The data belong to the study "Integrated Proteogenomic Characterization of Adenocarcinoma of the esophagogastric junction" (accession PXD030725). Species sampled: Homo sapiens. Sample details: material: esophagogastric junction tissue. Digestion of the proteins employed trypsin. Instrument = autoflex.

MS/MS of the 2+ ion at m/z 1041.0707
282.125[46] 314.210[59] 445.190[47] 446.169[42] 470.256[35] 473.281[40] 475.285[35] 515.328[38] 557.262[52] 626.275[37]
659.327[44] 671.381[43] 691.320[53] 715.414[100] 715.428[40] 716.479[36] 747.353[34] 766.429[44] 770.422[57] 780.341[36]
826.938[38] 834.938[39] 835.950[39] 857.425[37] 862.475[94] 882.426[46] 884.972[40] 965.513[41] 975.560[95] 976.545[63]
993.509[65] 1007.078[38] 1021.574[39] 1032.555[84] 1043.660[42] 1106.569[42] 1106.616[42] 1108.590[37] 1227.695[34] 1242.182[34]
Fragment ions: 473.281 y5; 715.414 y7; 862.475 y8; 975.560 y9; 770.422 y14²⁺; 834.938 y15²⁺; 314.210 b3; 993.509 b9; 1106.569 b10; 1032.555 prec-NH3²⁺
Plausible peptides: {"LSLVEQADHILFLEGGAIR": "90%"}
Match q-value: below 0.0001
Protein: Antigen peptide transporter 1 (TAP1, Q03518)
Protein's organism: Homo sapiens
Neutral mass: 2080.127 Da
Specificity: one end was not made by the enzyme
Order not fixed by the main ion series: L1-L3, Q6-H9, L13-E14, G15-R19